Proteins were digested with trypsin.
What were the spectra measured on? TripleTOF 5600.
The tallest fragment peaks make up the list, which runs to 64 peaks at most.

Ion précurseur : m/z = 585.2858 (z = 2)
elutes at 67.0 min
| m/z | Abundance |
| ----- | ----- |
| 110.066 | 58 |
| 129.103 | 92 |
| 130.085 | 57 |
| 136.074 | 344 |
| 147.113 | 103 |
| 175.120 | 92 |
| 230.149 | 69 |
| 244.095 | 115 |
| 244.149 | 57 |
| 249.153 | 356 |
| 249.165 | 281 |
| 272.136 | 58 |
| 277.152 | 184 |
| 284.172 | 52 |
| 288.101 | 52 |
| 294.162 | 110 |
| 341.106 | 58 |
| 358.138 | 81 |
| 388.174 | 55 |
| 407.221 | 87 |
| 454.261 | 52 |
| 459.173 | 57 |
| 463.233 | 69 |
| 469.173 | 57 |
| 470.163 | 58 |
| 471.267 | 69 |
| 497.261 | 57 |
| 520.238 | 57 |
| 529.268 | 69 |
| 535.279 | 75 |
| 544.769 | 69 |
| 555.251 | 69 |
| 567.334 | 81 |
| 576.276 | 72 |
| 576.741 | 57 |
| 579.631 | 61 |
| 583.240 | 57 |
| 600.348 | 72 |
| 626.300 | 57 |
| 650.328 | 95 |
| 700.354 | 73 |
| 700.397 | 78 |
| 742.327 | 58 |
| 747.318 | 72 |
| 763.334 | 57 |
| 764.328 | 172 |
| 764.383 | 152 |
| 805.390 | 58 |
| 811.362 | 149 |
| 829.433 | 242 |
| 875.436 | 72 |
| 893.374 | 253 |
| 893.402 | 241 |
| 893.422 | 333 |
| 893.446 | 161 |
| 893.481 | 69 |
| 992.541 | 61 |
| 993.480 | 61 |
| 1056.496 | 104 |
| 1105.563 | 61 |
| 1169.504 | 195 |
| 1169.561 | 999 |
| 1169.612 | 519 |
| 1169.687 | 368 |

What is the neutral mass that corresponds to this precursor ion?
1168.557 Da, where the mass equals 2 times (m/z − 1.00728).

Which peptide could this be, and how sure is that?
LYENDQLM[+15.9949]K, probability 99%

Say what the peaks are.
parent at 1169.561, immonium Y at 136.074, a2 at 249.165, y7 at 893.402, b2 at 277.152, y6 at 764.383, y8 at 1056.496, y1 at 147.113, y5 at 650.328, y1-18 at 129.103, y3 at 407.221, internal NDQ at 358.138, y4 at 535.279, y6-64 at 700.354, parent-18^2 at 576.276, y6-17 at 747.318, y2-64 at 230.149, y1-17 at 130.085, b4 at 520.238, b6 at 763.334, b3-18 at 388.174

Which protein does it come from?
Mast cell protease-11 (Prss34, Q80UR4), residues 102 to 110 (not unique: other genes encoding it, 2).